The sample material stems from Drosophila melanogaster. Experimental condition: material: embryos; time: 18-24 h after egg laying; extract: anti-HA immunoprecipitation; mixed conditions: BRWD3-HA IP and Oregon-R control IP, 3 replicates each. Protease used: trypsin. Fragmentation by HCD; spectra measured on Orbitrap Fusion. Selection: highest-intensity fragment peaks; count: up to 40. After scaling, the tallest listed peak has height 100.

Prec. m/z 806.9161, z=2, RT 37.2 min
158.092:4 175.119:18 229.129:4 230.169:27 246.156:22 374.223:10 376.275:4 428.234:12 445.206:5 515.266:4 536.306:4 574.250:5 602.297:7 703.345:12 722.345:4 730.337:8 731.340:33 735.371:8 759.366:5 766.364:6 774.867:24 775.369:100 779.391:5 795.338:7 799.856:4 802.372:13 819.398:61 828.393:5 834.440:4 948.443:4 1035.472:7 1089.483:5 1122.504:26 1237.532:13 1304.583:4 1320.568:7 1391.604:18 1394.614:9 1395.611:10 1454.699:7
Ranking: {"(+229.16)-STSTEVNEC(+57.02)K(+229.16)": 0.90}
Modified residues: a TMT 6/10/11-plex tag on the N-terminus, carbamidomethylation on C9 and a TMT 6/10/11-plex tag on K10
Calculated mass: 1611.8180 Da
Precursor error: -0.2 ppm
Intensity explained: 10%
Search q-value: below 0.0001
Organism: Drosophila melanogaster
Order taken from the database: S1-E5, N7-E8
Peak annotations: intact tag (230.169), y1 (376.275), y2 (536.306), b5 (735.371), y4 (779.391), b6 (834.440)